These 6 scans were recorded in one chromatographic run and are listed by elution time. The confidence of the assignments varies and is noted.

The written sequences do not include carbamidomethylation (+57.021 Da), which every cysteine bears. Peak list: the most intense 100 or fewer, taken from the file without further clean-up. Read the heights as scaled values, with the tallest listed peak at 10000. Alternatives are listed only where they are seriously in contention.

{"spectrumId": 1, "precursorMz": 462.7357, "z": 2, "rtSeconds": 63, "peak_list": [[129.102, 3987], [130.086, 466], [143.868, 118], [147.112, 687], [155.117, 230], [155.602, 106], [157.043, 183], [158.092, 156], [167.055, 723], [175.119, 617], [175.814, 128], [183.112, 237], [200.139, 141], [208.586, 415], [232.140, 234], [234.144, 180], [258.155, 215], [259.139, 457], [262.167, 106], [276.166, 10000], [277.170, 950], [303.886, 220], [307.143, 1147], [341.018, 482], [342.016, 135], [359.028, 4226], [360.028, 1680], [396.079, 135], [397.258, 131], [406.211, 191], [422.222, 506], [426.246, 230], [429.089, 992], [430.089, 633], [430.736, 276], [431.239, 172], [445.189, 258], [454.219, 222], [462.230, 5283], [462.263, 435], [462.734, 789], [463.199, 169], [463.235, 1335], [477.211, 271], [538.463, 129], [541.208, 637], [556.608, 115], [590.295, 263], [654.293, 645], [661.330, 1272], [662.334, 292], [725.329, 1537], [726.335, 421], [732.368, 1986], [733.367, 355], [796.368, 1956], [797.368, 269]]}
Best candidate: KAALSM(+15.99)CK
Confidence in the match: 99%
Runners-up: none
Chemical formula: C37H69N11O12S2
Monoisotopic mass: 923.4569 Da
Matched peaks: y1-18 at 129.102, y1-17 at 130.086, y1 at 147.112, b2-17 at 183.112, b2 at 200.139, y2 at 307.143, p-64^2 at 430.736, p-64^2 M+1 at 431.239, p-17^2 at 454.219, p^2 at 462.734, y4-64 at 477.211, y4 at 541.208, y5-64 at 590.295, y5 at 654.293, y6-64 at 661.330, y6-64 M+1 at 662.334, y6 at 725.329, y6 M+1 at 726.335, y7-64 at 732.368, y7-64 M+1 at 733.367, y7 at 796.368, y7 M+1 at 797.368

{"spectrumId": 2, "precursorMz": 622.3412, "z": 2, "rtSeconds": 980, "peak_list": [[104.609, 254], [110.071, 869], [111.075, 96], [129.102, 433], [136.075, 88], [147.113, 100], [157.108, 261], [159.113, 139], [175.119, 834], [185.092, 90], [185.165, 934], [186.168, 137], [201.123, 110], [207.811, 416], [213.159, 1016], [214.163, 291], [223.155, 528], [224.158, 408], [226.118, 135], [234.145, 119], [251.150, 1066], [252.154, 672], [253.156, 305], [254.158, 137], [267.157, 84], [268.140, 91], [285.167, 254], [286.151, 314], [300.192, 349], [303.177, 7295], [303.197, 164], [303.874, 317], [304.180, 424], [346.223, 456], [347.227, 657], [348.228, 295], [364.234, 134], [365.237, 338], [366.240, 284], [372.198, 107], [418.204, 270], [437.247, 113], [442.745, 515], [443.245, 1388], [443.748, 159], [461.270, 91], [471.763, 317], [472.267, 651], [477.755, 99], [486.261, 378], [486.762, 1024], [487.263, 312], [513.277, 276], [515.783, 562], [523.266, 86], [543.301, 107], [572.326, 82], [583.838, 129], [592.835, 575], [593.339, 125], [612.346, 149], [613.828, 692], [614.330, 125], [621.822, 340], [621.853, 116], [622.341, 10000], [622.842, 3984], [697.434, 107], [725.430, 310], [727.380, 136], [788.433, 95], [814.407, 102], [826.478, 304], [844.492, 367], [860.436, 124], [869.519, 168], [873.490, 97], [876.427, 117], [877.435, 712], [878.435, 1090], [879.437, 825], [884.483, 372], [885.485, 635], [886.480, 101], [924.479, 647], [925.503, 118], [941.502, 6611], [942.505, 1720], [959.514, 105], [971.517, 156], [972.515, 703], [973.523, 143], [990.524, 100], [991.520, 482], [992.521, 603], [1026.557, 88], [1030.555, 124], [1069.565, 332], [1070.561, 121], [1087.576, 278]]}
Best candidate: RDTINLLDQR
Confidence in the match: 60%
Runners-up: something else (confidence 40%)
Matched peaks: y1-18 at 157.108, y1 at 175.119, y2-18 at 285.167, y2-17 at 286.151, y2 at 303.177, y2 M+1 at 304.180, y3 at 418.204, b4 at 486.261, y4-18 at 513.277, p-17^2 at 613.828, p-17^2 M+1 at 614.330, p^2 at 622.341, p^2 M+1 at 622.842, b7 at 826.478, b8-17 at 924.479, b8 at 941.502, b8 M+1 at 942.505, b9 at 1069.565, b9 M+1 at 1070.561, y9 at 1087.576

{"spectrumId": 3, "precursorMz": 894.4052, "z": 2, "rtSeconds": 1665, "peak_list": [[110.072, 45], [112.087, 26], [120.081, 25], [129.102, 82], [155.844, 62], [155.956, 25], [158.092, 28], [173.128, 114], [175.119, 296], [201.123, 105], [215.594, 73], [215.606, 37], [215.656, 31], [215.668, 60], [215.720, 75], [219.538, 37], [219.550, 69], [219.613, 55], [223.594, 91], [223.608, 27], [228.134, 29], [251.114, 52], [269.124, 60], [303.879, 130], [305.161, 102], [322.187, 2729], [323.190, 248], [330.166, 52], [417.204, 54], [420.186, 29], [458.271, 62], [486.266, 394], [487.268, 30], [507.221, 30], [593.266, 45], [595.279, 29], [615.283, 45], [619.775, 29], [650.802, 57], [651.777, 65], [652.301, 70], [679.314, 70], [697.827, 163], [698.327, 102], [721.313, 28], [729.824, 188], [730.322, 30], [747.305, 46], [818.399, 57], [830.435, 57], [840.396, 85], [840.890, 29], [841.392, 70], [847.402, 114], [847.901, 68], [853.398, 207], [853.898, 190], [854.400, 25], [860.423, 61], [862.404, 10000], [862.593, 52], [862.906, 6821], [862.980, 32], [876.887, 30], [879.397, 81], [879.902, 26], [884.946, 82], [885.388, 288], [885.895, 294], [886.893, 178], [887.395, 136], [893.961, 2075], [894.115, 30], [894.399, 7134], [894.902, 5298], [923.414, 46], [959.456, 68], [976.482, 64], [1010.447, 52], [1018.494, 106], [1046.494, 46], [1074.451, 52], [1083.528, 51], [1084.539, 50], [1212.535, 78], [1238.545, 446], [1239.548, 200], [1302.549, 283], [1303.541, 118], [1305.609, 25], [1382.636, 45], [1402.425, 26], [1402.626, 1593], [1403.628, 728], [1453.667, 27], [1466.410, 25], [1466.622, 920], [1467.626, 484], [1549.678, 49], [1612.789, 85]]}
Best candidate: SLERPMSSASM(+15.99)ASDFR
Confidence in the match: 50%
Runners-up: SLERPM(+15.99)SSASMASDFR (confidence 40%)
Matched peaks (best match): immonium R-17 at 112.087, immonium F at 120.081, y1-17 at 158.092, a2 at 173.128, y1 at 175.119, b2 at 201.123, y2-17 at 305.161, y2 at 322.187, y2 M+1 at 323.190, b3 at 330.166, y3-17 at 420.186, a4 at 458.271, b4 at 486.266, b4 M+1 at 487.268, y4-17 at 507.221, y5 at 595.279, y12-64^2 at 619.775, y12^2 at 651.777, y13-64^2 at 697.827, y13-64^2 M+1 at 698.327, y13-17^2 at 721.313, y13^2 at 729.824, y13^2 M+1 at 730.322, p-64^2 at 862.404, p-64^2 M+1 at 862.906, p^2 at 894.399, p^2 M+1 at 894.902, b9 at 959.456, y10-64 at 1010.447, a10 at 1018.494, b10 at 1046.494, y10 at 1074.451, y12-64 at 1238.545, y12-64 M+1 at 1239.548, y12 at 1302.549, y12 M+1 at 1303.541, b14-64 at 1402.626, b14-64 M+1 at 1403.628, b14 at 1466.622, b14 M+1 at 1467.626

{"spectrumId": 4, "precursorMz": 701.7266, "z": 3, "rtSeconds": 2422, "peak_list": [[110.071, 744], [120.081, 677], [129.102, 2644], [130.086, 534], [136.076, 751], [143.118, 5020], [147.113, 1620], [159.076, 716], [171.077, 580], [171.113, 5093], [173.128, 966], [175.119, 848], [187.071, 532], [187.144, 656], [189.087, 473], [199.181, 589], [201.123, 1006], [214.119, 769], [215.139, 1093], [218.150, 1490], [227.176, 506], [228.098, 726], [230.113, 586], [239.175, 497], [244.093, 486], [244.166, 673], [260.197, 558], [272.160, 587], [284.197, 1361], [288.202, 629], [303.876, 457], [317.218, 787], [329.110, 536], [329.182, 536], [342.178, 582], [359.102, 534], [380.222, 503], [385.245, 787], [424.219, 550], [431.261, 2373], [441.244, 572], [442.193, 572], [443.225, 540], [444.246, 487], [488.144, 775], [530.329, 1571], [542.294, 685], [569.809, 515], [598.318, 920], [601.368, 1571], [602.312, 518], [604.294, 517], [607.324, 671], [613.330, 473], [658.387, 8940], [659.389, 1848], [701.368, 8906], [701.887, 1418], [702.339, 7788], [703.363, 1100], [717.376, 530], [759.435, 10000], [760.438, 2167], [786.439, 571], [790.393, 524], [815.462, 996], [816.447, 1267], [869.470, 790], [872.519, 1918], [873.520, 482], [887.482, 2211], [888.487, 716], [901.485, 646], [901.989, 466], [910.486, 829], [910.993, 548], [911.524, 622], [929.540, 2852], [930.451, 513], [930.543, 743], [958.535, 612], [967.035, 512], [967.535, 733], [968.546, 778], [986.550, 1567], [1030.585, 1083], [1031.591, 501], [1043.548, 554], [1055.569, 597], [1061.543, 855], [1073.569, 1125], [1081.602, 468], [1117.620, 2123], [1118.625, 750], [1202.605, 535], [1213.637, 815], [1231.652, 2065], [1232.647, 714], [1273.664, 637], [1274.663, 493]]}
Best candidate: AVLTGTKDTVSTGLTGAVNVAK
Confidence in the match: 99%
Runners-up: none
Chemical formula: C90H159N25O32
Monoisotopic mass: 2102.1583 Da
Matched peaks: y1-18 at 129.102, y1-17 at 130.086, a2 at 143.118, y1 at 147.113, int. TG at 159.076, int. ST-18 at 171.077, b2 at 171.113, int. LT-28 at 187.144, int. ST at 189.087, y2-17 at 201.123, int. VN at 214.119, int. LT at 215.139, y2 at 218.150, int. TGA at 230.113, int. LTG at 272.160, b3 at 284.197, y3 at 317.218, int. GLTG at 329.182, int. GAVN at 342.178, y8^2 at 380.222, b4 at 385.245, y4 at 431.261, b9^2 at 444.246, y5 at 530.329, y6 at 601.368, b13-18^2 at 607.324, y7 at 658.387, y7 M+1 at 659.389, y8 at 759.435, y8 M+1 at 760.438, b8 at 786.439, b9-18 at 869.470, y9 at 872.519, y9 M+1 at 873.520, b9 at 887.482, b9 M+1 at 888.487, y19-18^2 at 901.485, y19-18^2 M+1 at 901.989, y19^2 at 910.486, y19^2 M+1 at 910.993, y10-18 at 911.524, y10 at 929.540, y10 M+1 at 930.543, y20^2 at 967.035, y20^2 M+1 at 967.535, b10-18 at 968.546, b10 at 986.550, y11 at 1030.585, y11 M+1 at 1031.591, b11-18 at 1055.569, y12 at 1117.620, y12 M+1 at 1118.625, b13-18 at 1213.637, b13 at 1231.652, b13 M+1 at 1232.647

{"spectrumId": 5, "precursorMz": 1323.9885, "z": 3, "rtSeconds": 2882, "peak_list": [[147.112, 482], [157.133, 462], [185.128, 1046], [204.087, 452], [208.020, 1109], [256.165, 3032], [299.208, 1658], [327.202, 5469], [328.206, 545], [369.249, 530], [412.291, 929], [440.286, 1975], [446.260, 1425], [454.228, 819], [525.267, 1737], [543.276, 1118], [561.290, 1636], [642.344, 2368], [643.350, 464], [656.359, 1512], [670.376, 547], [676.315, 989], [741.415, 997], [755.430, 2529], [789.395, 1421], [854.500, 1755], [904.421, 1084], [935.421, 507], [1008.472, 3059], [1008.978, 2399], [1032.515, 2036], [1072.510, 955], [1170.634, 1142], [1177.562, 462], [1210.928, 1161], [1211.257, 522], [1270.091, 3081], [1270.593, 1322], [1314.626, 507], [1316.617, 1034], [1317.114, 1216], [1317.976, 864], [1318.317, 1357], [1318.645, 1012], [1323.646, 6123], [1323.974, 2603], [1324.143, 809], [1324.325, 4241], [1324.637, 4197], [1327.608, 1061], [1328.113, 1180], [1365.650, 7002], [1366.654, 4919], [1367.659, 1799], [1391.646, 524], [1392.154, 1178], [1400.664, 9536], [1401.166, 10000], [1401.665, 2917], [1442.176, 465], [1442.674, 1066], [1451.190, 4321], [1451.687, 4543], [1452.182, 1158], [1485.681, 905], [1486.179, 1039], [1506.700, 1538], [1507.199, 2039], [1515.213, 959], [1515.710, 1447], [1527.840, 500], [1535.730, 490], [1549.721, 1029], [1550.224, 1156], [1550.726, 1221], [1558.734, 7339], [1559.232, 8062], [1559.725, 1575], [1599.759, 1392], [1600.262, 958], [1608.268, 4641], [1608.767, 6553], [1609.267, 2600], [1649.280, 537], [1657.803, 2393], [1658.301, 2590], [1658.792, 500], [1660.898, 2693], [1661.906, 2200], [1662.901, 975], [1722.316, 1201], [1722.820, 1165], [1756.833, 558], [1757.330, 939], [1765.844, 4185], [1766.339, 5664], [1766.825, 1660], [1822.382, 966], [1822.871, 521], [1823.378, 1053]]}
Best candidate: LAAAISEVVSQTPASTTQAGAPPRDTSQSDKDLDDALDK
Confidence in the match: 99%
Runners-up: none
Chemical formula: C165H273N47O66
Monoisotopic mass: 3968.9451 Da
Matched peaks: y1 at 147.112, a2 at 157.133, b2 at 185.128, b3 at 256.165, a4 at 299.208, b4 at 327.202, b4 M+1 at 328.206, a5 at 412.291, b5 at 440.286, y4 at 446.260, y5-18 at 543.276, y5 at 561.290, b7 at 656.359, y6 at 676.315, b8 at 755.430, y7 at 789.395, b9 at 854.500, y8 at 904.421, y18^2 at 1008.472, y18^2 M+1 at 1008.978, y9 at 1032.515, y20^2 at 1072.510, b12 at 1170.634, y25^2 at 1316.617, y25^2 M+1 at 1317.114, p-18^3 at 1317.976, p-18^3 M+1 at 1318.317, p-18^3 M+2 at 1318.645, y27-18^2 at 1391.646, y27-17^2 at 1392.154, y27^2 at 1400.664, y27^2 M+1 at 1401.166, y27^2 M+2 at 1401.665, y28-18^2 at 1442.176, y28-17^2 at 1442.674, y28^2 at 1451.190, y28^2 M+1 at 1451.687, y28^2 M+2 at 1452.182, y29-17^2 at 1506.700, y29-17^2 M+1 at 1507.199, y29^2 at 1515.213, y29^2 M+1 at 1515.710, y30-18^2 at 1549.721, y30-18^2 M+1 at 1550.224, y30-18^2 M+2 at 1550.726, y30^2 at 1558.734, y30^2 M+1 at 1559.232, y30^2 M+2 at 1559.725, y31-17^2 at 1599.759, y31-17^2 M+1 at 1600.262, y31^2 at 1608.268, y31^2 M+1 at 1608.767, y31^2 M+2 at 1609.267, y32-17^2 at 1649.280, y32^2 at 1657.803, y32^2 M+1 at 1658.301, y32^2 M+2 at 1658.792, y33^2 at 1722.316, y33^2 M+1 at 1722.820, y34-18^2 at 1756.833, y34-18^2 M+1 at 1757.330, y34^2 at 1765.844, y34^2 M+1 at 1766.339, y34^2 M+2 at 1766.825, y35^2 at 1822.382, y35^2 M+1 at 1822.871, y35^2 M+2 at 1823.378

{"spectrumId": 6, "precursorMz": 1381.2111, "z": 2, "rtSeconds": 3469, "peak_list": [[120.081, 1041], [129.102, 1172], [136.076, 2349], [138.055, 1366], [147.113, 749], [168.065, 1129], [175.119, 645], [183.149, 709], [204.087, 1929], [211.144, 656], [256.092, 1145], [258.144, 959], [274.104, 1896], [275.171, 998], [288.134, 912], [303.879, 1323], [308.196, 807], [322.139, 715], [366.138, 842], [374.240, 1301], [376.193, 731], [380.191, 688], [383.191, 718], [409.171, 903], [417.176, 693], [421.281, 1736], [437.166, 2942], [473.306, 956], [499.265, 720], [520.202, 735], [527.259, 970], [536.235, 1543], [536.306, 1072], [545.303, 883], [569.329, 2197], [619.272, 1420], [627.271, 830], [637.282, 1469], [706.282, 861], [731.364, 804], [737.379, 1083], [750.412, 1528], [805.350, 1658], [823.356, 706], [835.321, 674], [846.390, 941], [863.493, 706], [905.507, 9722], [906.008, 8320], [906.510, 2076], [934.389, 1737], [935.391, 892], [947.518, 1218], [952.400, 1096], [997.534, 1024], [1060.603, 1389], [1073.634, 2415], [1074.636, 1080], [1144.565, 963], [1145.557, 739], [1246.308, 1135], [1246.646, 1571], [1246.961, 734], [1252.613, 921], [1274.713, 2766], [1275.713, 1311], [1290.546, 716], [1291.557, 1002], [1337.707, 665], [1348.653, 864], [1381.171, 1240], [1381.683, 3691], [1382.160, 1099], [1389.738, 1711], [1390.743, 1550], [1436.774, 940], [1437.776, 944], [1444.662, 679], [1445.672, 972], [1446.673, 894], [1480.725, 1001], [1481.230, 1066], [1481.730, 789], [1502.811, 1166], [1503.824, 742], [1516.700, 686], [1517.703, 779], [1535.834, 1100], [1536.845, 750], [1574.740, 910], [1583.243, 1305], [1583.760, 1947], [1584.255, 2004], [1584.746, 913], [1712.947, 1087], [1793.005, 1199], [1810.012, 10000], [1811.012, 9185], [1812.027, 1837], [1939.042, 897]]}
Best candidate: DSAYVTWEPPIIDGGSPIINYVVQK
Confidence in the match: 99%
Runners-up: none
Chemical formula: C128H193N29O39
Monoisotopic mass: 2760.4010 Da
Matched peaks: y1-18 at 129.102, immonium Y at 136.076, y1 at 147.113, int. PI-28 at 183.149, int. PI at 211.144, b3-18 at 256.092, y2-17 at 258.144, b3 at 274.104, y2 at 275.171, int. TW at 288.134, int. PPI at 308.196, int. SAY at 322.139, y3 at 374.240, a4 at 409.171, int. TWE at 417.176, int. PPII at 421.281, b4 at 437.166, y4 at 473.306, b5 at 536.235, int. PPIID at 536.306, b6-18 at 619.272, b6 at 637.282, y6 at 750.412, b7-18 at 805.350, b7 at 823.356, y7 at 863.493, y17^2 at 905.507, y17^2 M+1 at 906.008, y17^2 M+2 at 906.510, b8-18 at 934.389, b8-18 M+1 at 935.391, b8 at 952.400, y9 at 1073.634, y9 M+1 at 1074.636, y12 at 1274.713, y12 M+1 at 1275.713, y13 at 1389.738, y13 M+1 at 1390.743, y14 at 1502.811, y14 M+1 at 1503.824, y16 at 1712.947, y17-17 at 1793.005, y17 at 1810.012, y17 M+1 at 1811.012, y17 M+2 at 1812.027, y18 at 1939.042

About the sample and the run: The sample was sourced from Homo sapiens. Conditions of this sample: material: right atrium biopsy; clinical group: mitral valve regurgitation; fraction: 4. Proteolysis: trypsin. Instrument and fragmentation method: Q Exactive, HCD.